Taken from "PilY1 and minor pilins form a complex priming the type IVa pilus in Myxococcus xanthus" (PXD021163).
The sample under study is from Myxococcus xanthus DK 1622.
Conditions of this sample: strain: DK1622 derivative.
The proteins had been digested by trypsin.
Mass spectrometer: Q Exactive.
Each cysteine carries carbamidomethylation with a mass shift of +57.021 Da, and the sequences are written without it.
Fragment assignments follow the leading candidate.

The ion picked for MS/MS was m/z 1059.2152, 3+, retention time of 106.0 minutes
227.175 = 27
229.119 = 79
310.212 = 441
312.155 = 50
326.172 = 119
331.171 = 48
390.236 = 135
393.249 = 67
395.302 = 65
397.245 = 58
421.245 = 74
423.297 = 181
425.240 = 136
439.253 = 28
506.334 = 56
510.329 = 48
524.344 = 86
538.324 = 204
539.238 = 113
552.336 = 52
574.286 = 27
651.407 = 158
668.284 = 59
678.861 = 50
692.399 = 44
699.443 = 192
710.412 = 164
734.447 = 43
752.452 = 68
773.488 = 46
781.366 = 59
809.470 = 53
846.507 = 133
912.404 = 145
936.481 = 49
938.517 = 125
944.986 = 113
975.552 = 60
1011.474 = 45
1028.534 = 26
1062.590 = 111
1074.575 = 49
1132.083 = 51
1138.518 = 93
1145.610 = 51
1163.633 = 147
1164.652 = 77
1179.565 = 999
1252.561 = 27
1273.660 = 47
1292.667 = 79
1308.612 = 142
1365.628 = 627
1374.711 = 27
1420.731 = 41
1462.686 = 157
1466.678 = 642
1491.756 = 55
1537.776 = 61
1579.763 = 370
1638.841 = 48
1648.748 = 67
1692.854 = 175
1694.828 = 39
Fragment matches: y4 at 390.236 | y7 at 699.443 | y8 at 846.507 | y9 at 975.552 | y10 at 1062.590 | y11 at 1163.633 | y12 at 1292.667 | y13 at 1420.731 | y14 at 1491.756 | y15 at 1638.841 | b7 at 773.488 | b10 at 1074.575 | b11 at 1145.610 | b12 at 1273.660 | b13 at 1374.711 | b14 at 1537.776 | b13-H2O^2 at 678.861
Peptide call: KLAAYLLDADAQTYFAQETSEFPLVSGVK
Confidence: very high, 99%
Molecular formula: C146H223N33O46 | Precursor mass error: +3.5 ppm | Explained intensity: 17% | Bond coverage: 15 of 28 | Measured neutral mass: 3174.624 Da | Order not shown by the fragments: K1-L7, D8-D10, P23-V25, S26-K29